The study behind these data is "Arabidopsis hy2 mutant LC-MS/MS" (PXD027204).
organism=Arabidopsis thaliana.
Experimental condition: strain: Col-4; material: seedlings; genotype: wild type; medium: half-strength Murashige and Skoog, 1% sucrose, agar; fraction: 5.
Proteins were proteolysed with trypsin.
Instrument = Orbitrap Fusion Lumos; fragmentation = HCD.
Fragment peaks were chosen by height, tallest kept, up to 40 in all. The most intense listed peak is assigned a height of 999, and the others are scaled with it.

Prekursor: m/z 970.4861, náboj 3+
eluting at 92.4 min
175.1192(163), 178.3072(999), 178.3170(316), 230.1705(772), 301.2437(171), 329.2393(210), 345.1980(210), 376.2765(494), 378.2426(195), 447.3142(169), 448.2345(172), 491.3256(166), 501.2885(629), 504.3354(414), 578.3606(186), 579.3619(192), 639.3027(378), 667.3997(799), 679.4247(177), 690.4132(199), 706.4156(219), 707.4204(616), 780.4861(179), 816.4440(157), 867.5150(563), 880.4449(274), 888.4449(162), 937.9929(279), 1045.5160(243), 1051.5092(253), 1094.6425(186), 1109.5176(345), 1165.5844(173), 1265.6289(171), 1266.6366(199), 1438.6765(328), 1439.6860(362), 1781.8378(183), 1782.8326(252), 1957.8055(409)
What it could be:
1) [TMT6plex]-DFM[Oxidation]IQGGDFTEGNGTGGISIYGAK[TMT6plex] - 0.90
Mods: a TMT 6/10/11-plex tag on the N-terminus, oxidation on M3 and a TMT 6/10/11-plex tag on K24; Molecular formula: C122[13C]8H199N29[15N]2O42S; Calculated mass: 2908.4319 Da; Mass error: +1.6 ppm; Backbone bonds with an ion: 11 of 23; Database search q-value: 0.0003; Neutral mass: 2908.436 Da; Order not shown by the fragments: F2-M3, I4-Q5, G6-D8, F9-T15, G16-I18
Fragment ions:
- whole tag, 230.1705
- b1, 345.1980
- y1, 376.2765
- y2, 447.3142
- y3, 504.3354
- b3, 639.3027
- y4, 667.3997
- y5, 780.4861
- b5-64, 816.4440
- y6, 867.5150
- b5, 880.4449
- b8-64, 1045.5160
- y9, 1094.6425
- b8, 1109.5176